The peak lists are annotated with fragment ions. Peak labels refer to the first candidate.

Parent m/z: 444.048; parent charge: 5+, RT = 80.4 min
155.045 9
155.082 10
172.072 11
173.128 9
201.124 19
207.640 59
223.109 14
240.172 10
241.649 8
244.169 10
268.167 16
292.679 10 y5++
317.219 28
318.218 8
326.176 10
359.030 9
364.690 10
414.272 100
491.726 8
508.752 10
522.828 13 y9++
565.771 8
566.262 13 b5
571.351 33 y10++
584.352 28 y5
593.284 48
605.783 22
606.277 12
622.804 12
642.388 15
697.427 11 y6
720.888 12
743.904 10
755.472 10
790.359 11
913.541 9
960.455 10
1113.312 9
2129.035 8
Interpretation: LEGHELPADLPPHLIPPSKR
Estimated confidence: good, 90%
Modified residues: none
Elemental formula: C101H162N28O28
Calculated mass: 2215.2113 Da
Share of listed intensity explained: 16%
Backbone bonds with an ion: 5 of 19
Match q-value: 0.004
Protein match: EH domain-containing protein 1 (Ehd1, Q9WVK4)
Species: Mus musculus
Observed mass: 2215.204 Da

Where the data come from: Sample: Mus musculus. The digesting enzyme was trypsin. Spectra from Orbitrap Exploris 480, fragmentation method HCD.